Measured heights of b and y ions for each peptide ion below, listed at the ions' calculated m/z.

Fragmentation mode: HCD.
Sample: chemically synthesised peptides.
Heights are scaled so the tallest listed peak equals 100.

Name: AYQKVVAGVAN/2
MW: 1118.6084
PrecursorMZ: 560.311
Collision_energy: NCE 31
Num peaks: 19
133.06 100 y1
204.10 85 y2
235.11 12 b2
303.17 2 y3
360.19 6 y4
363.17 11 b3
409.23 8 b8^2
431.22 8 y5
458.77 4 b9^2
491.26 6 b4
530.29 3 y6
590.33 18 b5
689.40 16 b6
757.46 6 y8
760.44 16 b7
817.46 54 b8
885.52 6 y9
916.53 41 b9
987.56 15 b10

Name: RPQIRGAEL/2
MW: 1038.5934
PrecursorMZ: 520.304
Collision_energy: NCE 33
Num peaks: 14
132.10 18 y1
254.16 4 b2
261.14 4 y2
326.21 29 b5^2
354.72 4 b6^2
382.22 6 b3
390.24 5 b7^2
442.25 24 y8^2
454.76 77 b8^2
495.30 12 b4
545.30 5 y5
658.39 9 y6
786.45 11 y7
883.50 100 y8

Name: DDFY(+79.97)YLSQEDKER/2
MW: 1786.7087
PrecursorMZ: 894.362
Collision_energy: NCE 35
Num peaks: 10
175.12 40 y1
231.06 14 b2
378.13 38 b3
432.26 39 y3
547.28 9 y4
621.16 48 b4
804.38 28 y6
891.42 100 y7
1004.50 73 y8
1167.56 59 y9